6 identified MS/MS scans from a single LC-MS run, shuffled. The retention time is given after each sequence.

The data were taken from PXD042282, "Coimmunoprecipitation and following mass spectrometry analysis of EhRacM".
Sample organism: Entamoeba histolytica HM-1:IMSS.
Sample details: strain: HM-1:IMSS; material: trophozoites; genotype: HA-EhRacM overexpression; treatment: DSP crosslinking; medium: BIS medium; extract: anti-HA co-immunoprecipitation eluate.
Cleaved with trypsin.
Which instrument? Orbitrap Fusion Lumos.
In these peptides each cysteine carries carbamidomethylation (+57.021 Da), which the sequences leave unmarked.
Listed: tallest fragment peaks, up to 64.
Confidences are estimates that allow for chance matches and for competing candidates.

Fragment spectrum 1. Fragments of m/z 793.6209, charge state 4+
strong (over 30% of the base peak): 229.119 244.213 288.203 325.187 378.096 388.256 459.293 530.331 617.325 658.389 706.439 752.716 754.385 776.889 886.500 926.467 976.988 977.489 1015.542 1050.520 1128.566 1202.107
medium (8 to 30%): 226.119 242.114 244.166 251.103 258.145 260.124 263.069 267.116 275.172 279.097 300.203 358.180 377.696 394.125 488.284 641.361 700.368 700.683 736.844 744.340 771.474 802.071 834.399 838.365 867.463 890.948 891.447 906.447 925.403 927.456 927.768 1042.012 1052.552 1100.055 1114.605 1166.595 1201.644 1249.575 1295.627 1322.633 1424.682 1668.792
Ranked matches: {"DLYDDM(ox)FGVFTALDKEENGQIHEAELR": "99%"}
Fragment assignments:
y18++: 1050.520
b2: 229.119
y2: 288.203
y6: 754.385
y20++: 1128.566
y17++ isotope: 977.489
int. DDM(ox): 378.096
y17++: 976.988
y5: 617.325
y16++: 926.467
y13++: 776.889
y21++: 1202.107
y20+++: 752.716
y14++: 834.399
int. YDD: 394.125
y15++ isotope: 891.447
int. YD: 279.097
y4: 488.284
int. DM(ox): 263.069
y18-NH3++: 1042.012
y9: 1052.552
y12: 1424.682
y7: 867.463
y19++: 1100.055
y10: 1166.595
y15++: 890.948
y6++: 377.696
int. KE: 258.145
y18+++: 700.683
int. YD-CO: 251.103
y11: 1295.627
Further peaks fit a co-eluting peptide: ITQPIM(ox)TTYDSVEDLQAALQK, charge 3, m/z 794.40; its peaks: y2 275.172, y3 388.256, y4 459.293, y5 530.331, y6 658.389, b6 700.368, y7 771.474, y8 886.500, y9 1015.542, y10 1114.605, y11 1201.644
Elution time: 77.9 minutes

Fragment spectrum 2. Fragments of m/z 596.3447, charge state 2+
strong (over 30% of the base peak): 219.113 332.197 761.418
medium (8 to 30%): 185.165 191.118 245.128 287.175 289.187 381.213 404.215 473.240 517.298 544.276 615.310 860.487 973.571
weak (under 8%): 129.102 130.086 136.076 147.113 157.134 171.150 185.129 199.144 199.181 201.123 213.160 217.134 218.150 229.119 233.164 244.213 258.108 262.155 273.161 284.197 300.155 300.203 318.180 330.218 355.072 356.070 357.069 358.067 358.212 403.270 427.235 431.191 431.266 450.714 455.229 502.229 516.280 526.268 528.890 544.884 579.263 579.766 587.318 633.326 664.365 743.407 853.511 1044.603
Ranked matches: {"FALVPFLDAAK": "99%"}
Fragment assignments:
y7: 761.418
b2: 219.113
b3: 332.197
a2: 191.118
int. PFLD: 473.240
y8: 860.487
y7++: 381.213
int. PF: 245.128
y5: 517.298
int. LV-CO: 185.165
int. PFLDAA: 615.310
int. PFLDA: 544.276
y4: 404.215
y3: 289.187
y9: 973.571
y6: 664.365
y1-H2O: 129.102
int. PF-CO: 217.134
int. PFL: 358.212
a4: 403.270
y1: 147.113
int. AL: 185.129
y7-H2O: 743.407
int. LV: 213.160
y10: 1044.603
y1-NH3: 130.086
int. ALV: 284.197
y2: 218.150
b4: 431.266
y2-NH3: 201.123
int. AL-CO: 157.134
int. LD: 229.119
int. LDA: 300.155
int. DAA: 258.108
Elution time: 83.8 minutes

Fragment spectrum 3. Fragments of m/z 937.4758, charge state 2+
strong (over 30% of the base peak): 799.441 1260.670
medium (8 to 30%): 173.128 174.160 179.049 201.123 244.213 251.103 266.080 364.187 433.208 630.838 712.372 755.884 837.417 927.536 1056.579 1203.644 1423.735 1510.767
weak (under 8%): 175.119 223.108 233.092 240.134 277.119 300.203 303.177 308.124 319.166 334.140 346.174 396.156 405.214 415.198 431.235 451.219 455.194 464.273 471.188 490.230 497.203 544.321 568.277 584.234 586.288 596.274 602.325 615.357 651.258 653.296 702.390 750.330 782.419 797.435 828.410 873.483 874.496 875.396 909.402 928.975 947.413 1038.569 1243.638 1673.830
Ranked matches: {"SIYSYGFEKPSAIQQR": "99%"}
Fragment assignments:
y7: 799.441
y11: 1260.670
y8: 927.536
y9: 1056.579
a2: 173.128
b2: 201.123
y14++: 837.417
y13: 1510.767
y13++: 755.884
y12: 1423.735
y10: 1203.644
b4-H2O: 433.208
int. YS: 251.103
b3: 364.187
y12++: 712.372
y11++: 630.838
y3: 431.235
b4: 451.219
y6: 702.390
y14: 1673.830
y1: 175.119
int. YS-CO: 223.108
y5: 615.357
y4: 544.321
int. GFE: 334.140
y8++: 464.273
y7-NH3: 782.419
y2: 303.177
y11-NH3: 1243.638
y9-H2O: 1038.569
int. SYG: 308.124
int. YGFE: 497.203
int. FEK: 405.214
b8: 947.413
y10++: 602.325
b5-H2O: 596.274
int. FE: 277.119
b3-H2O: 346.174
int. YSYG: 471.188
int. SYGF: 455.194
b6-H2O: 653.296
y14-H2O++: 828.410
int. YS-H2O: 233.092
Elution time: 55.1 minutes

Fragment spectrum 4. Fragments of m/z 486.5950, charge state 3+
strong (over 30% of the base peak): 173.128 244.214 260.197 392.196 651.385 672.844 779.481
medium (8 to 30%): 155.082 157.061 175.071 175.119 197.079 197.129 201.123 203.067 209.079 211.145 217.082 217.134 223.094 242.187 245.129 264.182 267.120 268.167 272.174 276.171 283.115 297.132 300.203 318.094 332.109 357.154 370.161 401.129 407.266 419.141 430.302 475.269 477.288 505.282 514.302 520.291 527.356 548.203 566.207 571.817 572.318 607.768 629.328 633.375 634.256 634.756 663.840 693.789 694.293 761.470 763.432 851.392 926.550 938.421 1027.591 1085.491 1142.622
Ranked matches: {"LSDDTFKPFFLK": "99%"}
Fragment assignments:
y5: 651.385
y11++: 672.844
int. PFF: 392.196
y2: 260.197
y6: 779.481
a2: 173.128
y10++: 629.328
y7: 926.550
int. SDDT: 419.141
b2: 201.123
int. SDD: 318.094
y3: 407.266
y9++ isotope: 572.318
y9++: 571.817
int. FKPF: 520.291
int. PFFL: 505.282
y8++: 514.302
int. DDT: 332.109
y2-H2O: 242.187
y9: 1142.622
y11-H2O++: 663.840
y8: 1027.591
Elution time: 72.7 minutes

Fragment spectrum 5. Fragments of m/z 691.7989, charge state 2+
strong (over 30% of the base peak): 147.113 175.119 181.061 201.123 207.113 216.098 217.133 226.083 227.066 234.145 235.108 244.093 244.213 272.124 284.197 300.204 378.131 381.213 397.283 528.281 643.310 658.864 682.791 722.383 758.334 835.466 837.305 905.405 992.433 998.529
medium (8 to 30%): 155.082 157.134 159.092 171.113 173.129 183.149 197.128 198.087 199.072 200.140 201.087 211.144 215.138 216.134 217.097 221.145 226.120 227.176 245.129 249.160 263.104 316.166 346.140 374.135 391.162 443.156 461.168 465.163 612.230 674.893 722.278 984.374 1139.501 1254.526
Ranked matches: {"QDFSFDDFFSK": "99%"}
Fragment assignments:
y2: 234.145
y6: 758.334
y8: 992.433
y1: 147.113
int. FS-CO: 207.113
b2: 244.093
y3: 381.213
b2-H2O: 226.083
precursor-H2O++: 682.791
int. FS: 235.108
y4: 528.281
y7: 905.405
b7-H2O: 837.305
int. FDD: 378.131
b2-NH3: 227.066
y5: 643.310
a2: 216.098
b8-H2O: 984.374
y9: 1139.501
y2-H2O: 216.134
int. DF: 263.104
b3: 391.162
b3-NH3: 374.135
int. SFDD: 465.163
y10: 1254.526
b6-H2O: 722.278
int. FS-H2O: 217.097
b4-NH3: 461.168
Elution time: 80.7 minutes

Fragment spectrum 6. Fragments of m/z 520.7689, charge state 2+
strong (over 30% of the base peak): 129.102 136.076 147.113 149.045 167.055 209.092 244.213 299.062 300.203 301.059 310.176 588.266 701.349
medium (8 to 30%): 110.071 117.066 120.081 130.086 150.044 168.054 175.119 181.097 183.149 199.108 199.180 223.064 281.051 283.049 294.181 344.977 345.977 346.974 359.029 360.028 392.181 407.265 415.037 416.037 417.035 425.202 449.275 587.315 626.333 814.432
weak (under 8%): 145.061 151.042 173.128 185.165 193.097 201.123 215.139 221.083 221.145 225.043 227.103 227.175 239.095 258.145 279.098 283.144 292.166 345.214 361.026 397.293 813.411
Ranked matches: {"EPIIYDYK": "99%"}
Fragment assignments:
immonium Y: 136.076
y2: 310.176
y4: 588.266
y1-H2O: 129.102
y1: 147.113
y5: 701.349
b2-H2O: 209.092
y1-NH3: 130.086
y3: 425.202
y6: 814.432
a2: 199.108
int. IYD: 392.181
b2: 227.103
y2-H2O: 292.166
Elution time: 51.5 minutes